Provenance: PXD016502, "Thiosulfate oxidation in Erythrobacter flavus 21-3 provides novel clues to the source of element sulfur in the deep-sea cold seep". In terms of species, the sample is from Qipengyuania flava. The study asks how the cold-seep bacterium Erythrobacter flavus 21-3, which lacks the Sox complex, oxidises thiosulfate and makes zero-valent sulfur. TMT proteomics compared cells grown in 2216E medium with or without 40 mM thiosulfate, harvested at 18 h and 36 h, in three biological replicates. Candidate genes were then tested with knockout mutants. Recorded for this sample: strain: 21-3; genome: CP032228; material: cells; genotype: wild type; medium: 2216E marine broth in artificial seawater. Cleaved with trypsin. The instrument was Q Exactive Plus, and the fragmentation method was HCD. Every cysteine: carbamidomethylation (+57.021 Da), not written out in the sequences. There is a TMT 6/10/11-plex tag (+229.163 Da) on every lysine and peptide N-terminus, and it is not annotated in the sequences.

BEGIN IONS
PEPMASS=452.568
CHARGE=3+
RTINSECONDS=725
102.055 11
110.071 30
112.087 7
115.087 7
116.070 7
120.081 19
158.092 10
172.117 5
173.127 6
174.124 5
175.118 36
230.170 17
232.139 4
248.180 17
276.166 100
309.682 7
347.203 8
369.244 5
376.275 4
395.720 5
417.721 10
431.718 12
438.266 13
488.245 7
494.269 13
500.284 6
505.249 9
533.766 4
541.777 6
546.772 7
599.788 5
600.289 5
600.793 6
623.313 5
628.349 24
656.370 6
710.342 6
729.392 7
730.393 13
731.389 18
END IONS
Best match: RMESEFTAR [99%]
Elemental formula: C54[13C]4H95N16[15N]O18S; Intensity explained: 38%; Cleavages seen: 5 of 8; Measured neutral mass: 1354.682 Da
Peak assignments: y1 175.118, y3 347.203, y4 494.269, y5 623.313, y6 710.342, b5^2 431.718, b6^2 505.249, y1-17 158.092, b2-17 500.284, b3-18 628.349, b7-18^2 546.772, imm(E) 102.055, imm(R-17) 112.087, imm(F) 120.081, cleaved tag 230.170